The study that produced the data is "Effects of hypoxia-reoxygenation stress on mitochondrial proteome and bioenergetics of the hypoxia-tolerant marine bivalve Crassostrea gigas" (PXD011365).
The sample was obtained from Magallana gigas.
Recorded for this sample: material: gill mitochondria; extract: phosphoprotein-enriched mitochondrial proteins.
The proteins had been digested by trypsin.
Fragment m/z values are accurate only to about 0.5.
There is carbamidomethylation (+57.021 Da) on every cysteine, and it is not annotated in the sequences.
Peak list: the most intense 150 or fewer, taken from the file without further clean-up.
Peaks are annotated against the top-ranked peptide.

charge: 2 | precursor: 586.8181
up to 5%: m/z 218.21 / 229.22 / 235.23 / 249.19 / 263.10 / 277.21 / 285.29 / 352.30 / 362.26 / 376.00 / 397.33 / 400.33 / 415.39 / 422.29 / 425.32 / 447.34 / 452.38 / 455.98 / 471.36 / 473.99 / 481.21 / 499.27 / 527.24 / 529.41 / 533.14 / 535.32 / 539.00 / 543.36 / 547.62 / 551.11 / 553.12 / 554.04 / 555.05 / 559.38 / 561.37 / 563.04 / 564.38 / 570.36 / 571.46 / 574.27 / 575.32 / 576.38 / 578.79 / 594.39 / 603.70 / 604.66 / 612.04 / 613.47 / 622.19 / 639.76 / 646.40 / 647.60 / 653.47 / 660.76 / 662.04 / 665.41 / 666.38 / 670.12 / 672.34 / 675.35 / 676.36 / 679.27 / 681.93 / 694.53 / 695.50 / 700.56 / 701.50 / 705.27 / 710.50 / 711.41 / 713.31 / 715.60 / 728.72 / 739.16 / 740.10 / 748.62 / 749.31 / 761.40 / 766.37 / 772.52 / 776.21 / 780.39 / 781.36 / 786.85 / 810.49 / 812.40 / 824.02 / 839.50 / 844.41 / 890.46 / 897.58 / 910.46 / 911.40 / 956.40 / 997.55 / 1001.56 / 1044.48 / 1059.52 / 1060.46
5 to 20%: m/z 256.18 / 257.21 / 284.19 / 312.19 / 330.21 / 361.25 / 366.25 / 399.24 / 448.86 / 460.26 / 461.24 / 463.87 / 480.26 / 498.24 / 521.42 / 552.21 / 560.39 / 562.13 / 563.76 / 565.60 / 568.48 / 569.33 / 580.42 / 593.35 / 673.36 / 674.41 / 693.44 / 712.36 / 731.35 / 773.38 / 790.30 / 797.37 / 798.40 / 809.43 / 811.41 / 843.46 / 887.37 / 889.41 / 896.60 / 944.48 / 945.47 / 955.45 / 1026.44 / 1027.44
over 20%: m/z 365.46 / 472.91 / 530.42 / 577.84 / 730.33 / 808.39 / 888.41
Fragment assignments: y2 (218.21), b3-H2O (312.19), b3 (330.21), y6^2 or y3 (365.46), b4-H2O (425.32), y8-H2O^2 (463.87), y8^2 (472.91), y4 (480.26), y4+i (481.21), y9^2 (530.42), y5-H2O (575.32), precursor-H2O^2 (577.84), y5 (593.35), y5+i (594.39), b6 (693.44), b6+i (694.53), y6-H2O (712.36), y6 (730.33), y6+i (731.35), b7 (808.39), b7+i (809.43), y7 (843.46), y7+i (844.41), y8 (944.48), y8+i (945.47), b8 (955.45), b8+i (956.40), b9 (1026.44), b9+i (1027.44), y9 (1059.52), y9+i (1060.46)
Top hit: IDTLHLDFAK
Reliability: 0.99
Formula: C54H85N13O16
Mass error: -1.8 ppm
Explained intensity: 50%
Bonds covered: 9 of 9
Protein: Alpha-actinin, sarcomeric (CGI_10003110, K1RH58)
Protein positions: 496-505
Species: Magallana gigas
Precursor neutral mass: 1171.622 Da
Stretches of unproven order: none